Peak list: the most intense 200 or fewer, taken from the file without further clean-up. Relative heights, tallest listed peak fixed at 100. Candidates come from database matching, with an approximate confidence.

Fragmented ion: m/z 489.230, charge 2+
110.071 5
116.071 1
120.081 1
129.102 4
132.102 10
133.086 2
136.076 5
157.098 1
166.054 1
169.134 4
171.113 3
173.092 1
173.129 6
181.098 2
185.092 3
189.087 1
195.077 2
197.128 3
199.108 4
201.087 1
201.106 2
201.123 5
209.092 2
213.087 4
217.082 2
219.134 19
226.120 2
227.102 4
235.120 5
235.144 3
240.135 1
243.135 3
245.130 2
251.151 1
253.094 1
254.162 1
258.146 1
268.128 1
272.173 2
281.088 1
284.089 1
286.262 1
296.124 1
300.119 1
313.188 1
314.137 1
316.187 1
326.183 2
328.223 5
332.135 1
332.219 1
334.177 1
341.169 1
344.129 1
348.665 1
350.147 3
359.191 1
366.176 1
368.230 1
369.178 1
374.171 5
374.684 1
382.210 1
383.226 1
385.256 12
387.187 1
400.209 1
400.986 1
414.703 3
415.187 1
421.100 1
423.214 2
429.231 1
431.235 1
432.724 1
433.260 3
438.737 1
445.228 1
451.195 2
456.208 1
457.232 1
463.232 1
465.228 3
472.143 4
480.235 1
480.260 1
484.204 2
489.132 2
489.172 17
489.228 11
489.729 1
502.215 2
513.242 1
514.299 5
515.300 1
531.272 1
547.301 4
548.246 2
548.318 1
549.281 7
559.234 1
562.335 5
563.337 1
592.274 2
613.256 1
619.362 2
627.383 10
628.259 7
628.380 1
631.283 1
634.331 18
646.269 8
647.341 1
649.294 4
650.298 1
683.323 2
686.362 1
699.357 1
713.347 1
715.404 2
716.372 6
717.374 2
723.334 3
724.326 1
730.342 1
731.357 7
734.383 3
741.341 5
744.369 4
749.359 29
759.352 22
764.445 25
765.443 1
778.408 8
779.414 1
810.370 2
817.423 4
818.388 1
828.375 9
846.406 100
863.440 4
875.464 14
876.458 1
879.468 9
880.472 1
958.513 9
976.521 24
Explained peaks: y3 +PAF 334.177, y5 +GR 547.301, y6 +S 634.331, y7 +D 749.359, y8 +P 846.406, b3 +MPD 344.129, b7 741.341, y7-18 731.357, y7-18^2 366.176, y8-18^2 414.703, b6-17^2 314.137, b7-18 723.334, a2 201.106, precursor^2 489.228, int(PDS) 300.119, int(PDSGR) 513.242, immonium F 120.081, precursor^2 iso1 489.729
Interpretation: MPDSGRPAF
Certainty: 99%
Modified residues: none
Elemental formula: C42H64N12O13S
Calculated mass: 976.4437 Da
Bond coverage: 6 of 8
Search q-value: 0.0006
Measured neutral mass: 976.445 Da
Order taken from the database: G5-R6, A8-F9

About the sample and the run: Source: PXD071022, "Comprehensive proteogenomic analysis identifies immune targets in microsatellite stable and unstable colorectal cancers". Biological source: Homo sapiens. Recorded for this sample: material: primary tumor tissue (large intestine); clinical group: colorectal adenocarcinoma; extract: HLA class I peptides (W6/32 immunoprecipitation). Digestion enzyme: none used. Instrument of acquisition: Orbitrap Ascend.